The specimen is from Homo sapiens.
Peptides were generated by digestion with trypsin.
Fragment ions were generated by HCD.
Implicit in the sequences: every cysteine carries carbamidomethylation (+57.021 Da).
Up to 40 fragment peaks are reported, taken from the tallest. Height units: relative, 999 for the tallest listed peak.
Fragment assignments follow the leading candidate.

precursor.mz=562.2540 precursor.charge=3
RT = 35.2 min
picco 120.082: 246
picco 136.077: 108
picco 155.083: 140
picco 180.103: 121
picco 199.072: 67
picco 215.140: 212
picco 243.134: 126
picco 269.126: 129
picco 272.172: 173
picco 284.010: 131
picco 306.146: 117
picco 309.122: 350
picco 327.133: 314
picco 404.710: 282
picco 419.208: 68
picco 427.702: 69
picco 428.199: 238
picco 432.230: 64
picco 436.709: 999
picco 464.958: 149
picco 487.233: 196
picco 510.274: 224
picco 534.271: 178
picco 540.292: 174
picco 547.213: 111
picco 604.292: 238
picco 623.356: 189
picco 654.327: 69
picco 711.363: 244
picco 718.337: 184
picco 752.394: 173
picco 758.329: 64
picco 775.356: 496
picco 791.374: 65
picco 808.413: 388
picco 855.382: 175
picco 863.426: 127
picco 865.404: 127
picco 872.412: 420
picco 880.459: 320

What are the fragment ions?
* 272.17 = y2
* 419.21 = y3
* 604.29 = y5
* 718.34 = y6
* 775.36 = y7
* 872.41 = y8
* 436.71 = y8++
* 487.23 = y9++
* 540.29 = y5-CH4SO
* 711.36 = y7-CH4SO
* 758.33 = y7-NH3
* 808.41 = y8-CH4SO
* 855.38 = y8-NH3
* 404.71 = y8-CH4SO++
* 428.20 = y8-NH3++
* 199.07 = b2-H2O
* 327.13 = b3-H2O
* 547.21 = b5-H2O
* 155.08 = internal PG
* 269.13 = internal PGN
* 306.15 = internal GFT
* 120.08 = imm. F
* 136.08 = imm. Y

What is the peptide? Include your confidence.
ESQYGFTPGNGQM[Oxidation]PR
How sure: high

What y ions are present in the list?
y2, y3, y5, y6, y7, y8 and y9.

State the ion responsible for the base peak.
Ion y8++ is the peak at m/z 436.709: the last 8 residues (PGNGQMPR), charge 2+.

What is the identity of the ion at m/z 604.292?
Ion: y5. m/z: 604.292. Corresponds to the last 5 residues (GQMPR), charge 1+.